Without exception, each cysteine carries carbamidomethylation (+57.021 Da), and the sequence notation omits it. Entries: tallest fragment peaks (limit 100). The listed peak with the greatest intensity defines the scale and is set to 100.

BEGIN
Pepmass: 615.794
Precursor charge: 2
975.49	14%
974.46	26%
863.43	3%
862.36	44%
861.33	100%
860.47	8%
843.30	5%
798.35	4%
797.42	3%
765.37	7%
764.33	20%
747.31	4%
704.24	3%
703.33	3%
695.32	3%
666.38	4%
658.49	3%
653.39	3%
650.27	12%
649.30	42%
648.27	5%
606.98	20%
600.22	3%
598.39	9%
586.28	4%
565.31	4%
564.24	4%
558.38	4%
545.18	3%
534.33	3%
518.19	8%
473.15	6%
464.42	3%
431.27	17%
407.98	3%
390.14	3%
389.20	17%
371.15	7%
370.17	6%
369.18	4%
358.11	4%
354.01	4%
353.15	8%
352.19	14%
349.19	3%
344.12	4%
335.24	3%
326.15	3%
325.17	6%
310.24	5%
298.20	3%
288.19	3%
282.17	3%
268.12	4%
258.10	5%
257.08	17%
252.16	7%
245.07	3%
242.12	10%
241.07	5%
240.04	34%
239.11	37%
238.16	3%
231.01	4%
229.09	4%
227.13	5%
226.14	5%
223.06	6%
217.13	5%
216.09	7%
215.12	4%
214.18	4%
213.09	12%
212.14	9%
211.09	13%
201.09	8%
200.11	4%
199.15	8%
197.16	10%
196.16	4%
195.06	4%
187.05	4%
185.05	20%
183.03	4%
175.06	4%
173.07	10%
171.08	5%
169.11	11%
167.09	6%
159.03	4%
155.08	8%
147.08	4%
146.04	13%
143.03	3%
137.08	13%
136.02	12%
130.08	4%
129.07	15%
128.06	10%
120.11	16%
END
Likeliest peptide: QQLPDMEFGR[+10.0083]
Certainty: 99%
Modifications: a heavy SILAC label on R10 | Molecular formula: C46[13C]6H81N11[15N]4O17S | Bonds covered: 8 of 9 | Protein match: Peptidylprolyl isomerase domain and WD repeat-containing protein 1 (PPWD1, Q96BP3) | Location: 333-342 | Order not shown by the fragments: none
Fragment assignments:
120.11: Imm-F
167.09: y1-H2O
185.05: y1
229.09: a2
239.11: b2-H2O
242.12: y2
257.08: b2
352.19: b3-H2O
370.17: b3
371.15: y3-H2O
389.20: y3
390.14: y3 isotope
431.27: y7^2
518.19: y4
564.24: b5-H2O
606.98: precursor-H2O^2
649.30: y5
650.27: y5 isotope
695.32: b6-H2O
747.31: y6-NH3
764.33: y6
765.37: y6 isotope
861.33: y7
862.36: y7 isotope
974.46: y8
975.49: y8 isotope

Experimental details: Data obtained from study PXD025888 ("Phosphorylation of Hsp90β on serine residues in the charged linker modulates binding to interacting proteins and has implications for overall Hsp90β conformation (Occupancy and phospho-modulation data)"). This sample is of Homo sapiens origin. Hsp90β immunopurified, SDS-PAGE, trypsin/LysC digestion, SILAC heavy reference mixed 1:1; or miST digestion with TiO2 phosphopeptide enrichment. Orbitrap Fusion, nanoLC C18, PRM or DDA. The instrument was Orbitrap Fusion. The fragment scans are low resolution (about ±0.5 m/z).